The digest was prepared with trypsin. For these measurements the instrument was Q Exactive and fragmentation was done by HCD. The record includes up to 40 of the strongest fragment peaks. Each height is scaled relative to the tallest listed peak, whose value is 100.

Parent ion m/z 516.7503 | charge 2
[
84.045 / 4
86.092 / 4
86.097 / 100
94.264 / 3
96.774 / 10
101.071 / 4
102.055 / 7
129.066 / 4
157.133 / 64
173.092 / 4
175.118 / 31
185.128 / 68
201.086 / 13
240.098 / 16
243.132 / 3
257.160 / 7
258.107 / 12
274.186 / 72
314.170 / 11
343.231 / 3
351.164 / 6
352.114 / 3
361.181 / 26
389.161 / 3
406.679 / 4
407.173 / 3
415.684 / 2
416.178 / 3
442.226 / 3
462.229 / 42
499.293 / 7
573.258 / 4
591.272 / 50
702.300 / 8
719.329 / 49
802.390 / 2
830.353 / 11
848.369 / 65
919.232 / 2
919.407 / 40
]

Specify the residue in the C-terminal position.
The residue is arginine (R).

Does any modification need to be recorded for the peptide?
No, nothing to report.

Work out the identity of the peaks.
175.118 y1
361.181 y3
462.229 y4
591.272 y5
719.329 y6
848.369 y7
919.407 y8
185.128 b2
314.170 b3
442.226 b4
573.258 y5-H2O
702.300 y6-NH3
351.164 y6-H2O^2
830.353 y7-H2O
415.684 y7-H2O^2
416.178 y7-NH3^2
157.133 a2
173.092 internal AE-CO
201.086 internal AE
240.098 internal EQ-H2O
258.107 internal EQ
84.045 immonium E-H2O
86.097 immonium L/I
101.071 immonium Q
102.055 immonium E

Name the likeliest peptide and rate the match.
LAEQETGER
Match probability: 99%
Other candidates: none close

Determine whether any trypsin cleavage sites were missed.
No missed sites.

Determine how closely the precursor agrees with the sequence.
The mass error is -2.2 ppm, as the calculated m/z is 516.7515.

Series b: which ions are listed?
b2, b3 and b4.

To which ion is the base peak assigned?
At m/z 86.097: immonium L/I, corresponding to the immonium ion of leucine or isoleucine.